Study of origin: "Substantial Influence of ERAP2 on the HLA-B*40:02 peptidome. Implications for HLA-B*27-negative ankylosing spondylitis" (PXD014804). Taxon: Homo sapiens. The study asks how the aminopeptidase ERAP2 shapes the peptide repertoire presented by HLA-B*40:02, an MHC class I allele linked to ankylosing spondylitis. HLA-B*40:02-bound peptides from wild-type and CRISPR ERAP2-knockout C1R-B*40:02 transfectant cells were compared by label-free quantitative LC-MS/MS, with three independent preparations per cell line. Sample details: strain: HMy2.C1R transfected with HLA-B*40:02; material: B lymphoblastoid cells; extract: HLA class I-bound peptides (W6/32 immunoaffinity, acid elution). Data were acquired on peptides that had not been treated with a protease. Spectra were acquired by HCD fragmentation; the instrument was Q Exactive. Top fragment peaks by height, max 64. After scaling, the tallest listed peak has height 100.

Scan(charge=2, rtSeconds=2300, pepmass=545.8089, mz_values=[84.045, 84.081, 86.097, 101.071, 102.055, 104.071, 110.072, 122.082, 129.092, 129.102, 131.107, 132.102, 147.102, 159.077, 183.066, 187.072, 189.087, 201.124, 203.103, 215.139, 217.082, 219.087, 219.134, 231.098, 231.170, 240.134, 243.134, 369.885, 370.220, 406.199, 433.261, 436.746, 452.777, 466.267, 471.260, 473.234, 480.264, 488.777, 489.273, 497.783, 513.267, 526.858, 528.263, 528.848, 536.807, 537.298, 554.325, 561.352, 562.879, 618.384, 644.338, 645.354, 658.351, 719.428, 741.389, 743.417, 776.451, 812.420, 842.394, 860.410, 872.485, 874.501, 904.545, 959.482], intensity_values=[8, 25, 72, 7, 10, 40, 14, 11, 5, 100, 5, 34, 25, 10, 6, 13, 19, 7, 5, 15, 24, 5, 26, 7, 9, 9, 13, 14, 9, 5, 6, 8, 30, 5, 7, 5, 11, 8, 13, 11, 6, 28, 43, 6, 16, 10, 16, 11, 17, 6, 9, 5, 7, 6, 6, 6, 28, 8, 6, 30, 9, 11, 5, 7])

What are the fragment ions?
{"132.102": "y1", "219.134": "y2", "433.261": "y4", "618.384": "y6", "719.428": "y7", "776.451": "y8", "904.545": "y9", "452.777": "y9^2+", "187.072": "b2", "473.234": "b5", "658.351": "b7", "872.485": "b9", "436.746": "b9^2+", "480.264": "b10^2+", "201.124": "y2-H2O", "741.389": "b8-H2O", "471.260": "b10-H2O^2+", "159.077": "a2", "536.807": "p-H2O^2+", "537.298": "p-NH3^2+", "84.045": "imm. E-H2O", "84.081": "imm. K-NH3", "86.097": "imm. L/I", "102.055": "imm. E"}

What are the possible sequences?
GEKGTGKTLSL
Conf.: 0.99
Also possible: none

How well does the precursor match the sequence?
The error is +0.2 ppm, given a calculated m/z of 545.8088.